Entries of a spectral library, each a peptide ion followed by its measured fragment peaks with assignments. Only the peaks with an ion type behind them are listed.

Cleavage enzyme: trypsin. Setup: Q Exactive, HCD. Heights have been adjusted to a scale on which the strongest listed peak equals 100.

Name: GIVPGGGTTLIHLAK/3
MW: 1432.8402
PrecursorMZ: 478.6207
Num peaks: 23
110.071 26 imm H
129.102 39 y1-H2O
130.086 13 y1-NH3
143.118 100 a2
147.113 26 y1
171.112 56 b2
200.139 6 y2-H2O
201.123 38 y2-NH3
212.103 9 PGG internal
218.150 24 y2
269.124 7 PGGG internal
270.181 10 b3
331.234 11 y3
388.896 9 y12+++
451.266 6 y4-NH3
468.292 22 y4
534.311 7 y11++
581.375 11 y5
582.837 26 y12++
694.461 8 y6
795.508 7 y7
1010.589 8 y10
1067.622 19 y11
Probability correct: 99%

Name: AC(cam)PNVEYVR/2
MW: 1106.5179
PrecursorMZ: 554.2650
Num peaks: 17
84.045 45 imm E-H2O
102.055 16 imm E
133.043 5 imm C(cam)
136.076 55 imm Y
175.119 69 y1
204.080 31 a2
232.075 42 b2
274.188 5 y2
311.171 13 PNV internal
437.253 22 y3
438.732 21 y7++
566.294 25 y4
665.359 19 y5
761.399 15 y6-H2O
762.381 5 y6-NH3
779.399 14 y6
876.458 100 y7
Probability correct: 99%

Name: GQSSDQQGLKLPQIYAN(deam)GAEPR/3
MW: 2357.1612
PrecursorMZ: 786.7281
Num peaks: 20
169.061 33 b2-NH3
175.118 18 y1
186.087 52 b2
201.086 16 AE internal
226.118 72 PQ internal
255.144 14 y2-NH3
272.171 98 y2
273.120 14 b3
339.202 34 LPQ internal
412.288 19 GLKL internal
529.272 94 y5
608.797 18 y11++
644.300 100 y6
715.337 92 y7
878.398 100 y8
991.485 43 y9
1035.500 14 b20-NH3++
1092.534 29 b21++
1142.590 30 b11
1216.596 76 y11
Probability correct: 99%

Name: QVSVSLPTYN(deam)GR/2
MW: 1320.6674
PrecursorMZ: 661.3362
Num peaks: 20
101.071 14 a1
136.075 32 imm Y
175.118 36 y1
183.112 37 SL-H2O internal
200.138 62 a2
201.123 11 SL internal
210.123 19 b2-H2O
211.107 7 b2-NH3
228.133 24 b2
232.139 100 y2
297.154 18 b3-H2O
298.135 10 b3-NH3
347.165 19 y3
484.238 9 b5-NH3
652.333 16 precursor-H2O++
708.327 77 y6
821.412 13 y7
908.444 43 y8
1007.518 9 y9
1094.543 41 y10
Probability correct: 90%